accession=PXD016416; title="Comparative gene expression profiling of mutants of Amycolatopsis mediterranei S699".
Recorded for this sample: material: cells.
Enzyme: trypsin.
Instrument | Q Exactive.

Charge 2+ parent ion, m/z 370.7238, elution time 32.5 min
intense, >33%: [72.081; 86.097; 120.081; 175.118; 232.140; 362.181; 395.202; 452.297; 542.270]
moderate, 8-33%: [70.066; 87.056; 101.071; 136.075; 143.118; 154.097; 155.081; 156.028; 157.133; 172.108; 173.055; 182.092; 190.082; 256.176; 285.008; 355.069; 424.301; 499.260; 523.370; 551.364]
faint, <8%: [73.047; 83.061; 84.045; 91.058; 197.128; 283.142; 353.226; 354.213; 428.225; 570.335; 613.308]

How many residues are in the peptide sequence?
7 residues in total.

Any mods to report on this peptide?
No.

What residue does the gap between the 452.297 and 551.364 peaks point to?
Taking the difference yields 99.067, in agreement with valine (V), residue mass 99.068.

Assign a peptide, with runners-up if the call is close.
RVPVVNG, 0.95

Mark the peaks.
70.066 Imm-P, 72.081 Imm-V, 87.056 Imm-N, 173.055 y2-NH3, 190.082 y2, 256.176 b2, 353.226 b3, 424.301 a4, 452.297 b4, 523.370 a5, 551.364 b5

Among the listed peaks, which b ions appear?
b2, b3, b4 and b5.

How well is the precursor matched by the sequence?
m/z (calc) = 370.7243; error = -1.4 ppm.